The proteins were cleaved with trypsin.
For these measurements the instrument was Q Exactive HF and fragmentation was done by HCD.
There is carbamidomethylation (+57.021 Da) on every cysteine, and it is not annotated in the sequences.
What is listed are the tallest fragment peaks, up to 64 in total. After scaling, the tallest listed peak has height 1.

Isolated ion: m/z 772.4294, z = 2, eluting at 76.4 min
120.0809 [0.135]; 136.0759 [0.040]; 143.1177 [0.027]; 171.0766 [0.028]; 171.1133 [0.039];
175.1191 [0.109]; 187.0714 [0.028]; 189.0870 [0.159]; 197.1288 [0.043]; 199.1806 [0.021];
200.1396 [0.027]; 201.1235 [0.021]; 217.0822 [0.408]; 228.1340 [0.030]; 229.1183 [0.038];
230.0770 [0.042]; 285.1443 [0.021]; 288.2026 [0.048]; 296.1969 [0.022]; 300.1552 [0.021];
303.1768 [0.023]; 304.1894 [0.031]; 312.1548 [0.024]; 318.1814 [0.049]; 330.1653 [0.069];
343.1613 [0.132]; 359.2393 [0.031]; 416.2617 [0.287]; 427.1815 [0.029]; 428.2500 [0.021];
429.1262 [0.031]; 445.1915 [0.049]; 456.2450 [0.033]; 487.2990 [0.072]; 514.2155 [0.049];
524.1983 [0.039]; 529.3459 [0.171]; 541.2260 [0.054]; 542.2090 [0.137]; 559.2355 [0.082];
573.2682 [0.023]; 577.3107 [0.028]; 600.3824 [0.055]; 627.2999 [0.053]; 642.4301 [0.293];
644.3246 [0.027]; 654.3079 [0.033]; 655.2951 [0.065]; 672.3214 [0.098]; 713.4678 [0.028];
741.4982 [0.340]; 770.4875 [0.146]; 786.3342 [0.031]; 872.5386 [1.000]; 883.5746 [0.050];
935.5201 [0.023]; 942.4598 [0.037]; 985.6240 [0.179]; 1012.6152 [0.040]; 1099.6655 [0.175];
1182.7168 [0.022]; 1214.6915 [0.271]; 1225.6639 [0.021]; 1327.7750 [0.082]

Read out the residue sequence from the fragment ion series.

A precursor at m/z 772.4294 with charge 2+ means a neutral mass of 1542.844 Da.

The y ladder begins at 19.018 (water plus a proton) and is read from the C-terminus:
y1 175.1191: +156.1013 = R
y2 288.2026: +113.0835 = L/I
y3 359.2393: +71.0367 = A
y4 416.2617: +57.0224 = G
y5 529.3459: +113.0842 = L/I
y6 642.4301: +113.0842 = L/I
y7 741.4982: +99.0681 = V
y8 872.5386: +131.0404 = M
y9 985.6240: +113.0854 = L/I
y10 1099.6655: +114.0415 = N
y11 1214.6915: +115.0260 = D
y12 1327.7750: +113.0835 = L/I
From: last y ion; to: whole peptide (MH+); difference: 216.08 = a gap (could be D + T, or E + S, in either order)

Reading from the N-terminal end, the b series starts at a proton (1.007):
b2 217.0822: +216.0749 = a gap (could be D + T, or E + S, in either order)
b3 330.1653: +113.0831 = L/I
b4 445.1915: +115.0262 = D
b5 559.2355: +114.0440 = N
b6 672.3214: +113.0859 = L/I

So far the sequence reads [216.0749 Da]LDNLMVLLGALR, with masses in place of the unread parts. L stands for leucine or isoleucine, which have the same mass.

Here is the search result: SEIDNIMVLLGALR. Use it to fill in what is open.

SE accounts for the 216.0749 gap (calc. 216.075).
Calculated mass 1542.844 Da; observed 1542.844 Da.

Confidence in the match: 0.99
Annotated peaks: 872.5386 (y8) | 217.0822 (b2) | 741.4982 (y7) | 642.4301 (y6) | 416.2617 (y4) | 1214.6915 (y11) | 985.6240 (y9) | 1099.6655 (y10) | 529.3459 (y5) | 189.0870 (a2) | 542.2090 (b5-NH3) | 343.1613 (int(IDN)) | 175.1191 (y1) | 672.3214 (b6) | 559.2355 (b5) | 1327.7750 (y12) | 330.1653 (b3) | 655.2951 (b6-NH3) | 541.2260 (b5-H2O) | 445.1915 (b4) | 288.2026 (y2) | 230.0770 (int(DN)) | 171.1133 (int(LG)) | 229.1183 (int(ID)) | 654.3079 (b6-H2O) | 456.2450 (int(IDNI)) | 786.3342 (b7-NH3) | 359.2393 (y3) | 228.1340 (int(NI)) | 427.1815 (b4-H2O) | 200.1396 (int(NI-CO)) | 143.1177 (int(LG-CO)) | 644.3246 (a6) | 312.1548 (b3-H2O) | 201.1235 (int(ID-CO))